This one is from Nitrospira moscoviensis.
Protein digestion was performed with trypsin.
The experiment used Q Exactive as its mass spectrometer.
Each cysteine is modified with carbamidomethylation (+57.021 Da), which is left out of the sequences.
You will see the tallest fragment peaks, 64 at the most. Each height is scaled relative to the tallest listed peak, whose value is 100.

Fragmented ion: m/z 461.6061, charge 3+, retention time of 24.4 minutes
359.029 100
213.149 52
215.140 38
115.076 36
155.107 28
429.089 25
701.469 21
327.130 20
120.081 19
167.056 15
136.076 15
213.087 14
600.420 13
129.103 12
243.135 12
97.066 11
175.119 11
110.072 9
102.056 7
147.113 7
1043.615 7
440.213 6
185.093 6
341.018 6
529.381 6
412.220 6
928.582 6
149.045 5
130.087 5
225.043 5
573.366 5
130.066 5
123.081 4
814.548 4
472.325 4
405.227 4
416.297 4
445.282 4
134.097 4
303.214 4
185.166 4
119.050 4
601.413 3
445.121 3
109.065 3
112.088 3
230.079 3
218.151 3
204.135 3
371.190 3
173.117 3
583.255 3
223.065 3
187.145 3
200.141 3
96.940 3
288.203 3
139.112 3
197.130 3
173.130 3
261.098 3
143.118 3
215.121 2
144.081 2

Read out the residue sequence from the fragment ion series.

The 3+ precursor at m/z 461.6061 corresponds to a neutral mass of 1381.796 Da.

y series, C-terminal end first, starting from the mass of water plus a proton (19.018):
y1 147.113: +128.095 = K
y2 303.214: +156.101 = R
y3 416.297: +113.083 = L/I
y4 529.381: +113.084 = L/I
y5 600.420: +71.039 = A
y6 701.469: +101.049 = T
y7 814.548: +113.079 = L/I
y8 928.582: +114.034 = N
y9 1043.615: +115.033 = D
End of the y ladder to MH+: 339.19 = an unresolved gap

From these steps alone: <gap 339.19>DNLTALLRK. L is written for L/I.

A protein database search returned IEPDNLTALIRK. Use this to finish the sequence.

- IEP: calculated 339.179, observed 339.19
The peptide's calculated mass is 1381.793 Da.

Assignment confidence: near certain, 99%
Fragment ions: 102.056 [imm E] | 112.088 [imm R-NH3] | 129.103 [y1-H2O] | 130.087 [y1-NH3] | 147.113 [y1] | 200.141 [y3-NH3++] | 215.140 [a2] | 243.135 [b2] | 303.214 [y2] | 327.130 [PDN internal] | 416.297 [y3] | 440.213 [PDNL internal] | 529.381 [y4] | 600.420 [y5] | 701.469 [y6] | 814.548 [y7] | 928.582 [y8] | 1043.615 [y9]